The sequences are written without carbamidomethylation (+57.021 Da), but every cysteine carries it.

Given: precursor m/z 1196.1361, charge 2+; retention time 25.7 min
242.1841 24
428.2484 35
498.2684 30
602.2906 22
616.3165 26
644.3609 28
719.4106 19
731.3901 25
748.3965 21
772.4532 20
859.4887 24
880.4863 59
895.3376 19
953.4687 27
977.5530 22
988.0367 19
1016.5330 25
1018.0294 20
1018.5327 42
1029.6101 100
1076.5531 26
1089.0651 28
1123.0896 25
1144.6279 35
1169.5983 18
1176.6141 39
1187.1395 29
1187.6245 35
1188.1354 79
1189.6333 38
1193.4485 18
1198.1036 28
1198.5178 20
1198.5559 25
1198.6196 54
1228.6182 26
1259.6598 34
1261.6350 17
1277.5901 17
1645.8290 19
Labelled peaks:
- y6, 644.3609
- y7 +K, 772.4532
- y9 +TR, 1029.6101
- y10 +D, 1144.6279
- y11 +D, 1259.6598
- y14 +LCL, 1645.8290
- y17^2 +FEL, 1018.0294
- b2 +LK, 242.1841
- b7, 859.4887
- b19^2, 1123.0896
- p-H2O^2, 1187.1395
- p-NH3^2, 1187.6245
- y17^2 iso1, 1018.5327
- p-NH3^2 iso1, 1188.1354
Match: LKDFELLCLDDTRKPVTEAK, near certain
Modifications: only the fixed ones | Precursor mass error: +2.5 ppm | From protein: Lactotransferrin (Ltf, P08071) | Protein's organism: Mus musculus

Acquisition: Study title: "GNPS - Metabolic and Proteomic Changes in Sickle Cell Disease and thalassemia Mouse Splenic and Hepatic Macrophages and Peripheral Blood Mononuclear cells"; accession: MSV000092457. Organism: Mus musculus. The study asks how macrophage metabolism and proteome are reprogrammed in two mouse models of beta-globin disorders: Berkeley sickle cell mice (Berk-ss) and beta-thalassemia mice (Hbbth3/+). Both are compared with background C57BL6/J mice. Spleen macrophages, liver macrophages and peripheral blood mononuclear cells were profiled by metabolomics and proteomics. The proteins were cleaved with trypsin. Note that the instrument was timsTOF Pro 2.